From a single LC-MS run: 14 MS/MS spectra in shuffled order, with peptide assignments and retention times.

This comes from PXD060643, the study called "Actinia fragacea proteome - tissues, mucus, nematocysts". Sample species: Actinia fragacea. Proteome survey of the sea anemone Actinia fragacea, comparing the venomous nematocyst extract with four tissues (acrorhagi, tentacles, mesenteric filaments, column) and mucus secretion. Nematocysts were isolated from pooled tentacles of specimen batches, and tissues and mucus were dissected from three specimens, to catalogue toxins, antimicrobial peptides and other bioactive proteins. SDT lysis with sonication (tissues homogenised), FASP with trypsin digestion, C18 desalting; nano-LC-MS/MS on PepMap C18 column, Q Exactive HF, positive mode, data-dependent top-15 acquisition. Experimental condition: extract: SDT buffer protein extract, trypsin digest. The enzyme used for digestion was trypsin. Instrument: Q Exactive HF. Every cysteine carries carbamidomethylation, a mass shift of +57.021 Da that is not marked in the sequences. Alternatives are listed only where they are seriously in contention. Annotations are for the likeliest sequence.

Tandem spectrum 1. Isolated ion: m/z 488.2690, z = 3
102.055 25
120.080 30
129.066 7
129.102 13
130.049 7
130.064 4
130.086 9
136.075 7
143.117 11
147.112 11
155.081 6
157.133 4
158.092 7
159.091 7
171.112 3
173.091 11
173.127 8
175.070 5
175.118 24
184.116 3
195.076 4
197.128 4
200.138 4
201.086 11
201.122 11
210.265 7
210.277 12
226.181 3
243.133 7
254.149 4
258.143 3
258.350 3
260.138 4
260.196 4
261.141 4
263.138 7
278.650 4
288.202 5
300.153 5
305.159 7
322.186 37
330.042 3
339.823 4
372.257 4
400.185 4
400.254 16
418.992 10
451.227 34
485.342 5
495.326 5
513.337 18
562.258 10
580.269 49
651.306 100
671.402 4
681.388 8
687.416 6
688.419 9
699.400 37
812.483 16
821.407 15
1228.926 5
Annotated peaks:
y1 +R: 175.12
y2 +F: 322.19
y3 +E: 451.23
y4 +E: 580.27
y5 +A: 651.31
y7 +GL: 821.41
b2 +KA: 200.14
b4 +SI: 400.25
b5 +L: 513.34
b7 +EG: 699.40
b8 +L: 812.48
y1-NH3: 158.09
y2-NH3: 305.16
y4-H2O: 562.26
b5-H2O: 495.33
b7-H2O: 681.39
a4: 372.26
a5: 485.34
a7: 671.40
internal GL-CO: 143.12
internal GL: 171.11
internal AE-CO: 173.09
internal SI-CO: 173.13
internal AE: 201.09
internal SI: 201.12
internal LE: 243.13
internal LEG: 300.15
imm E: 102.06
imm F: 120.08
Candidate: KASILEGLAEEFR
Est. probability: 0.99
Lower-ranked matches: n/a
Retention time: 59.3 min

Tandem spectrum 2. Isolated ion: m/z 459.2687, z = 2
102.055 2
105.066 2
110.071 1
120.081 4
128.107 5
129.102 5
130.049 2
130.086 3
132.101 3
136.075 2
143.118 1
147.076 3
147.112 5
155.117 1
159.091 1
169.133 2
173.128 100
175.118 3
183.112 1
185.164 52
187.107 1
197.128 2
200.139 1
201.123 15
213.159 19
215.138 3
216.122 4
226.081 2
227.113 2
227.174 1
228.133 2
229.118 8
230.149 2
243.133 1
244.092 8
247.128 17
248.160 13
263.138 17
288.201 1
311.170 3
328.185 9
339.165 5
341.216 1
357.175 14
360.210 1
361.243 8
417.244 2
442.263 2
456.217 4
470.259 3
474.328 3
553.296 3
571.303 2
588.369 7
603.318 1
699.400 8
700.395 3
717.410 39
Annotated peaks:
y1 +K: 147.11
y2 +T: 248.16
y3 +L: 361.24
y4 +L: 474.33
y5 +N: 588.37
y6 +E: 717.41
b2 +SI: 201.12
y1-H2O: 129.10
y1-NH3: 130.09
y2-H2O: 230.15
y6-H2O: 699.40
b2-H2O: 183.11
a2: 173.13
internal LT-H2O: 197.13
internal NL-CO: 200.14
internal LT: 215.14
internal EN-H2O: 226.08
internal LL: 227.17
internal NL: 228.13
internal IE: 243.13
internal EN: 244.09
internal IEN-H2O: 339.17
internal NLL: 341.22
internal IEN: 357.18
internal NLLT: 442.26
internal IENL: 470.26
imm E: 102.06
Candidate: SIENLLTK
Est. probability: 0.99
Lower-ranked matches: n/a
Retention time: 38.5 min

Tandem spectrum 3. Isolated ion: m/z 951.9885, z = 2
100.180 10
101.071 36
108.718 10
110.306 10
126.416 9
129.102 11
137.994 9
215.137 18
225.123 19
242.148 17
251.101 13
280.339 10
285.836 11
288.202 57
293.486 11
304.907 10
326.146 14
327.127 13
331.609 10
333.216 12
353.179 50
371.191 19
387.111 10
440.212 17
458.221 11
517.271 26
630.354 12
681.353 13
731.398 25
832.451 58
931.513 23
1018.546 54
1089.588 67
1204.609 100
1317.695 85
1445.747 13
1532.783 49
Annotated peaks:
y2 +LR: 288.20
y4 +ND: 517.27
y5 +I: 630.35
y6 +T: 731.40
y7 +T: 832.45
y8 +V: 931.51
y9 +S: 1018.55
y10 +A: 1089.59
y11 +D: 1204.61
y12 +L: 1317.70
y13 +Q: 1445.75
y14 +S: 1532.78
b3 +ELQ: 371.19
b4 +S: 458.22
b2-H2O: 225.12
b3-H2O: 353.18
b4-H2O: 440.21
b6-H2O: 681.35
a2: 215.14
internal LQ: 242.15
imm Q: 101.07
Candidate: ELQSQLDASVTTINDLR
Est. probability: 0.99
Lower-ranked matches: n/a
Retention time: 58.6 min

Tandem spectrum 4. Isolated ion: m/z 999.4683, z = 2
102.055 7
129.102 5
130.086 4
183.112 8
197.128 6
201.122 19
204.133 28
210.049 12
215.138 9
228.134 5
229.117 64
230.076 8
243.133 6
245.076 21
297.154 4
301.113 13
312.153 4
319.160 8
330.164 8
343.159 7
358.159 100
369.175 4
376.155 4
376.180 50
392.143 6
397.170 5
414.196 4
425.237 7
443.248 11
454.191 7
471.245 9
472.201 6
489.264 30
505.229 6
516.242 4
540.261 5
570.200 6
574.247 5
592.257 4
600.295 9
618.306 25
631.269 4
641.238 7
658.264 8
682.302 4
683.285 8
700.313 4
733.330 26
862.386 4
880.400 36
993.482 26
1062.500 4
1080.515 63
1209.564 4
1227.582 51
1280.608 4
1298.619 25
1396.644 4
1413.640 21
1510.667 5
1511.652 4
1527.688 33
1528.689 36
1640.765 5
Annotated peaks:
y2 +GK: 204.13
y3 +D: 319.16
y4 +G: 376.18
y5 +I: 489.26
y6 +E: 618.31
y7 +D: 733.33
y8 +F: 880.40
y9 +L: 993.48
y10 +S: 1080.52
y11 +F: 1227.58
y12 +A: 1298.62
y13 +D: 1413.64
y14 +N: 1527.69
y15 +I: 1640.77
b2 +LD: 229.12
b3 +E: 358.16
b4 +I: 471.25
b6 +ND: 700.31
y1-H2O: 129.10
y1-NH3: 130.09
y6-H2O: 600.30
y8-H2O: 862.39
y10-H2O: 1062.50
y11-H2O: 1209.56
y12-H2O: 1280.61
y14-NH3: 1510.67
b6-H2O: 682.30
b6-NH3: 683.29
a2: 201.12
a3: 330.16
a4: 443.25
internal EI-CO: 215.14
internal IN: 228.13
internal ND: 230.08
internal EI: 243.13
internal DE: 245.08
internal NDA: 301.11
internal IND: 343.16
internal FDE: 392.14
internal INDA: 414.20
internal DEIN: 472.20
internal LFDE: 505.23
imm E: 102.06
y14 isotope: 1528.69
Candidate: LDEINDAFSLFDEIGDGK
Est. probability: 0.99
Lower-ranked matches: n/a
Retention time: 75.6 min

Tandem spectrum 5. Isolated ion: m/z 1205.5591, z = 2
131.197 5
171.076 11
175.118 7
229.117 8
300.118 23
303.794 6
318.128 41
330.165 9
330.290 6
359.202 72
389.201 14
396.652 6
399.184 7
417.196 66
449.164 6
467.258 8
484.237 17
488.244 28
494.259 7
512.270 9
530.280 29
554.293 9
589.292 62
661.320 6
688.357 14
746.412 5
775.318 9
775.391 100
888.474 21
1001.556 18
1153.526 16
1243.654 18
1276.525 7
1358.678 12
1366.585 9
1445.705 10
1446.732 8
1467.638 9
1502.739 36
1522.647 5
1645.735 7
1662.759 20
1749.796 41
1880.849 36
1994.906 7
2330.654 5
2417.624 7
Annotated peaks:
y1 +R: 175.12
y3 +PS: 359.20
y4 +E: 488.24
y5 +T: 589.29
y6 +V: 688.36
y7 +S: 775.39
y8 +I: 888.47
y9 +L: 1001.56
y11 +NQ: 1243.65
y12 +D: 1358.68
y13 +S: 1445.71
y14 +G: 1502.74
y15 +C: 1662.76
y16 +S: 1749.80
y17 +M: 1880.85
b3 +STE: 318.13
b4 +V: 417.20
b5 +I: 530.28
b6 +M: 661.32
b14: 1522.65
y15-NH3: 1645.74
y21-NH3++: 1153.53
b2-H2O: 171.08
b3-H2O: 300.12
b4-H2O: 399.18
b5-H2O: 512.27
a4: 389.20
internal EV: 229.12
internal TEV: 330.17
Candidate: STEVIMSCGSDNQLISVTEPSR
Est. probability: 0.90
Lower-ranked matches: n/a
Retention time: 54.2 min

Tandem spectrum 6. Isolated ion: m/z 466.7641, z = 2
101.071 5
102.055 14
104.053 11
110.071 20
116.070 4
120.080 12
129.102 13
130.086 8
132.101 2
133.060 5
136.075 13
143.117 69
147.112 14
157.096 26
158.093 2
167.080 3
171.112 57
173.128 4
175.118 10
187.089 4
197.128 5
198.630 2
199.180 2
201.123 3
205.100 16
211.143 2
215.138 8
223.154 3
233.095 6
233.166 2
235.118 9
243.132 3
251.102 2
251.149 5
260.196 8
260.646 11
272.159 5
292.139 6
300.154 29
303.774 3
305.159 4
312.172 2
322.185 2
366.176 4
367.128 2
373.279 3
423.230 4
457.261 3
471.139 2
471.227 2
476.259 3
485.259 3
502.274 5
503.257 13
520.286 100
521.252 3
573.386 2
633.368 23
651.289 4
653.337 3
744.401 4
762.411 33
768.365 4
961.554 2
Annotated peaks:
y1 +R: 175.12
y2 +F: 322.19
y3 +T: 423.23
y4 +P: 520.29
y4++: 260.65
y5 +I: 633.37
y6 +E: 762.41
b2 +GL: 171.11
b3 +E: 300.15
y1-NH3: 158.09
y2-NH3: 305.16
y4-H2O: 502.27
y4-NH3: 503.26
y6-H2O: 744.40
a2: 143.12
a3: 272.16
internal IP: 211.14
internal LE-CO: 215.14
internal LE: 243.13
imm E: 102.06
imm F: 120.08
Candidate: GLEIPTFR
Est. probability: 0.99
Lower-ranked matches: n/a
Retention time: 51.8 min

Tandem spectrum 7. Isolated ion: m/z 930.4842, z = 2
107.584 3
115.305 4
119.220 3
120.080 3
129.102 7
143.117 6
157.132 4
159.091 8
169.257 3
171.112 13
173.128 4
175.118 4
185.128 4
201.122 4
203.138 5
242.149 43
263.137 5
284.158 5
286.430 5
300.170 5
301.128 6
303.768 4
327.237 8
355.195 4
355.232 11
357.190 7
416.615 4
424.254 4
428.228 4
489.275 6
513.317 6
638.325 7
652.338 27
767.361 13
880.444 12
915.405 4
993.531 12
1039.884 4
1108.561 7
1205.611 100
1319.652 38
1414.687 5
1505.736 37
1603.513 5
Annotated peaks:
y1 +R: 175.12
y5: 489.28
y6 +Y: 652.34
y7 +D: 767.36
y8 +L: 880.44
y9 +L: 993.53
y10 +D: 1108.56
y11 +P: 1205.61
y12 +N: 1319.65
y13 +W: 1505.74
b2 +GI: 171.11
b3 +A: 242.15
b4 +I: 355.23
b6-NH3: 638.33
a2: 143.12
a4: 327.24
internal IA-CO: 157.13
internal LS-CO: 173.13
internal IA: 185.13
internal LS: 201.12
internal IW: 300.17
internal WN: 301.13
imm W: 159.09
Candidate: GIAIWNPDLLDYGGLSR
Est. probability: 0.99
Lower-ranked matches: n/a
Retention time: 74.9 min

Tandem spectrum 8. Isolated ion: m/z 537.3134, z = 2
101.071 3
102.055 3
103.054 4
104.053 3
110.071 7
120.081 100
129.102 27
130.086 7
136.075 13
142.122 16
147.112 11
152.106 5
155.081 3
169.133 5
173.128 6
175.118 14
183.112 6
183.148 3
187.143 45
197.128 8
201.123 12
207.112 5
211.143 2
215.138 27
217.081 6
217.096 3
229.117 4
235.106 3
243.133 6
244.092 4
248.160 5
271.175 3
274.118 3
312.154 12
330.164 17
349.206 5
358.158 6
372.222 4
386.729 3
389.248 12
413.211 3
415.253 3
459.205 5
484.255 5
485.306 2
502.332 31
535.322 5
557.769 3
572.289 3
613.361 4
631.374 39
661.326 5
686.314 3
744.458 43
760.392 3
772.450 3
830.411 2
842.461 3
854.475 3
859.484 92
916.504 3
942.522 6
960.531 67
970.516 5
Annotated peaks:
y1 +R: 175.12
y3 +TL: 389.25
y4 +I: 502.33
y5 +E: 631.37
y6 +L: 744.46
y7 +D: 859.48
y8 +T: 960.53
b2 +IT: 215.14
b3 +D: 330.16
b5 +LE: 572.29
y2-NH3: 271.18
y3-NH3: 372.22
y4-NH3: 485.31
y5-H2O: 613.36
y7-NH3: 842.46
y8-H2O: 942.52
b2-H2O: 197.13
b3-H2O: 312.15
a2: 187.14
internal DL-CO: 201.12
internal TD: 217.08
internal DL: 229.12
internal LE: 243.13
internal DLE: 358.16
internal TDLE: 459.21
imm E: 102.06
Candidate: ITDLEITLR
Est. probability: 0.99
Lower-ranked matches: n/a
Retention time: 48.5 min

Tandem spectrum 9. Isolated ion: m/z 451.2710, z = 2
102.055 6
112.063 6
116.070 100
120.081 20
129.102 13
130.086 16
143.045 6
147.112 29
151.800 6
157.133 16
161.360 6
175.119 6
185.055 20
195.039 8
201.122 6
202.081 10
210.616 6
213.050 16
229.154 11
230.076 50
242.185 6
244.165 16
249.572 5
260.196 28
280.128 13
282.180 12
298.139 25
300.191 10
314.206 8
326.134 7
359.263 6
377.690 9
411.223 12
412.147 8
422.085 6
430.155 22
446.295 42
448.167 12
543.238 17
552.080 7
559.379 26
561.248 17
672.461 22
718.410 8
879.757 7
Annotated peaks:
y1 +K: 147.11
y2 +L: 260.20
y3 +V: 359.26
y4 +S: 446.30
y5 +L: 559.38
y6 +L: 672.46
b2 +DN: 230.08
y1-H2O: 129.10
y1-NH3: 130.09
y2-H2O: 242.19
b2-NH3: 213.05
b3-NH3: 326.13
a2: 202.08
internal LSV-H2O: 282.18
internal LSV: 300.19
internal LLS: 314.21
Candidate: DNLLSVLK
Est. probability: 0.99
Lower-ranked matches: n/a
Retention time: 55.4 min

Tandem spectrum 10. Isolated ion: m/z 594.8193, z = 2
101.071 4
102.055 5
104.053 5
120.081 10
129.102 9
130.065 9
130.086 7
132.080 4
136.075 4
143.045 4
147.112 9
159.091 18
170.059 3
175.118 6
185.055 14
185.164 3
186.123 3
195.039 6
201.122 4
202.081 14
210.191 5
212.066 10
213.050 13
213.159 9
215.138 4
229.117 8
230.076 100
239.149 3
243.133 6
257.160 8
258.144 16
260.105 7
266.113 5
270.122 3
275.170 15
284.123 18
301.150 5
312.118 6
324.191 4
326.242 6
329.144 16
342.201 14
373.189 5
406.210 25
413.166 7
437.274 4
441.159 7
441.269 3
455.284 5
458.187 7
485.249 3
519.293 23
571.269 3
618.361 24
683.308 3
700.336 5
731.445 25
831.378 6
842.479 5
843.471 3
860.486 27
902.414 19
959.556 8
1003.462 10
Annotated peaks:
y1 +K: 147.11
y2 +Q: 275.17
y3 +M: 406.21
y4 +L: 519.29
y5 +V: 618.36
y6 +I: 731.45
y7 +E: 860.49
y8 +V: 959.56
b2 +DN: 230.08
b3 +V: 329.14
b4 +E: 458.19
b5 +I: 571.27
y1-H2O: 129.10
y1-NH3: 130.09
y2-H2O: 257.16
y2-NH3: 258.14
y7-H2O: 842.48
b2-H2O: 212.07
b2-NH3: 213.05
b3-NH3: 312.12
b4-NH3: 441.16
a2: 202.08
a3: 301.15
internal IV-CO: 185.16
internal VE-CO: 201.12
internal IV: 213.16
internal EI-CO: 215.14
internal VE: 229.12
internal EI: 243.13
internal MQ: 260.11
internal VEI-H2O: 324.19
internal IVL: 326.24
internal VEI: 342.20
internal LMQ: 373.19
internal VEIV: 441.27
internal EIVL: 455.28
imm Q: 101.07
imm E: 102.06
imm M: 104.05
Candidate: DNVEIVLMQK
Est. probability: 0.99
Lower-ranked matches: n/a
Retention time: 48.2 min

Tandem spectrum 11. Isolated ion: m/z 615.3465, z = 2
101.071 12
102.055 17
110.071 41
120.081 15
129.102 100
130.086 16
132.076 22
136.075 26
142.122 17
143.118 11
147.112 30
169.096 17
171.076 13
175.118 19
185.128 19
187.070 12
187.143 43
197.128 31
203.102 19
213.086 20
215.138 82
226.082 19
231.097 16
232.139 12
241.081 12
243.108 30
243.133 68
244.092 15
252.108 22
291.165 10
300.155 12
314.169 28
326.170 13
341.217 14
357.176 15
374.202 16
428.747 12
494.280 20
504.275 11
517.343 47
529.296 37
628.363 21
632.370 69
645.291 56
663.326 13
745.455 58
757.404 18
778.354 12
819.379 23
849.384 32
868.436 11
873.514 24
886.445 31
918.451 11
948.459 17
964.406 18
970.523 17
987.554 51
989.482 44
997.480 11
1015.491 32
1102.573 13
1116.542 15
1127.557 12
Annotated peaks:
y1 +K: 147.11
y4 +TLR: 517.34
y5 +D: 632.37
y6 +I: 745.46
y7 +Q: 873.51
y8 +N: 987.55
y8++: 494.28
b2 +LE: 243.13
b3 +N: 357.18
y1-H2O: 129.10
y1-NH3: 130.09
y7-NH3++: 428.75
y8-NH3: 970.52
a2: 215.14
imm Q: 101.07
imm E: 102.06
Candidate: LENQIDTLRK
Est. probability: 0.99
Lower-ranked matches: n/a
Retention time: 20.1 min

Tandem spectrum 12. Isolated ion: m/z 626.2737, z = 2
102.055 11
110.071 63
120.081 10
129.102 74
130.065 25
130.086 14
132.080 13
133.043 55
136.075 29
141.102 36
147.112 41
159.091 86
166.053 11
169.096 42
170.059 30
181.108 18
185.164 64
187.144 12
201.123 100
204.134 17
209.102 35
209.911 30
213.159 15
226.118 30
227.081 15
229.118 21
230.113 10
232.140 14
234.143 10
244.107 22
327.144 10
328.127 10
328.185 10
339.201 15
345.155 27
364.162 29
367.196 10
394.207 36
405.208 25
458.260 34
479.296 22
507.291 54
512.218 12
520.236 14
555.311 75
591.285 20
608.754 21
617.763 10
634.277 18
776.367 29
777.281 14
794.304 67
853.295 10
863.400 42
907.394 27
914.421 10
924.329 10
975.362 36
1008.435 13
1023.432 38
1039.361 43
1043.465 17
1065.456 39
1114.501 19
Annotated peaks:
y1 +K: 147.11
y2 +G: 204.13
y3 +C: 364.16
y5 +NL: 591.29
y7 +GQ: 776.37
y8 +S: 863.40
y9 +C: 1023.43
y9++: 512.22
b2 +DI: 229.12
y1-H2O: 129.10
y1-NH3: 130.09
a2: 201.12
prec-NH3++: 617.76
imm C(cam): 133.04
Candidate: DICSGQNLCGK
Est. probability: 0.99
Lower-ranked matches: n/a
Retention time: 21.5 min

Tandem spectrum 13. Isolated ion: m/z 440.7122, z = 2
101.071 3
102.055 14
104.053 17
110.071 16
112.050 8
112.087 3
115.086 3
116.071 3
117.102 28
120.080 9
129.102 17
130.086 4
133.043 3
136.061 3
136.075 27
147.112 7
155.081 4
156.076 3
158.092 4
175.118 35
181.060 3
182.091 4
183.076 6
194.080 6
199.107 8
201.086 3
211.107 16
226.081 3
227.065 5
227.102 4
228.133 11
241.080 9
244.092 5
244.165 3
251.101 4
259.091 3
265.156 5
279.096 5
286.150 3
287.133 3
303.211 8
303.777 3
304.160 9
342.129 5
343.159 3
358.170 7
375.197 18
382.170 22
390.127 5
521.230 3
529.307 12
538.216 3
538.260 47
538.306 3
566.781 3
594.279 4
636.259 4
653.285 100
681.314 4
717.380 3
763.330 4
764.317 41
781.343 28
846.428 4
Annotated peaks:
y1 +R: 175.12
y2 +E: 304.16
y3 +A: 375.20
y4 +Y: 538.26
y5 +D: 653.29
y6 +Q: 781.34
b2 +VQ: 228.13
b3 +D: 343.16
y1-NH3: 158.09
y2-H2O: 286.15
y2-NH3: 287.13
y3-NH3: 358.17
y4-NH3: 521.23
y5-NH3: 636.26
y6-H2O: 763.33
y6-NH3: 764.32
y6-H2O++: 382.17
b2-NH3: 211.11
internal AE-H2O: 183.08
internal AE: 201.09
internal QD: 244.09
internal DY-CO: 251.10
internal DY: 279.10
imm Q: 101.07
imm E: 102.06
imm R-NH3: 112.09
imm Y: 136.08
Candidate: VQDYAER
Est. probability: 0.99
Lower-ranked matches: n/a
Retention time: 11.1 min

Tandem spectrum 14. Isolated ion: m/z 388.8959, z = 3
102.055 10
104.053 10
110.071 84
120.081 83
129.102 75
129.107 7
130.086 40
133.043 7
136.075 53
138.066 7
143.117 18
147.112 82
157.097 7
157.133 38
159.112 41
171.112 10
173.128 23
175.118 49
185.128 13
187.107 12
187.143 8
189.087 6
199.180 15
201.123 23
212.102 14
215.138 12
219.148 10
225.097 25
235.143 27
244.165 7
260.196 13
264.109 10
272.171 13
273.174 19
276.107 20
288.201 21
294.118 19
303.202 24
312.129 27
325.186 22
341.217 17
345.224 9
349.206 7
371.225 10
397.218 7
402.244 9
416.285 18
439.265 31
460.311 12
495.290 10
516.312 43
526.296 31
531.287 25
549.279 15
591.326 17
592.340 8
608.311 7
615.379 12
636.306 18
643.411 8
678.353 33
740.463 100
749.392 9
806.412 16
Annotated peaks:
y1 +K: 147.11
y3 +GV: 303.20
y4 +I: 416.29
y6 +NI: 643.41
y7 +P: 740.46
y8++ +H: 439.27
y10++ +SS: 526.30
b2 +LS: 201.12
b6: 636.31
b7 +I: 749.39
y1-H2O: 129.10
y1-NH3: 130.09
a2: 173.13
a6: 608.31
internal SSH-H2O: 294.12
internal SSH: 312.13
internal PNI: 325.19
internal NII: 341.22
internal PNIIG: 495.29
imm H: 110.07
Candidate: LSSHPNIIGVK
Est. probability: 0.99
Lower-ranked matches: n/a
Retention time: 23.0 min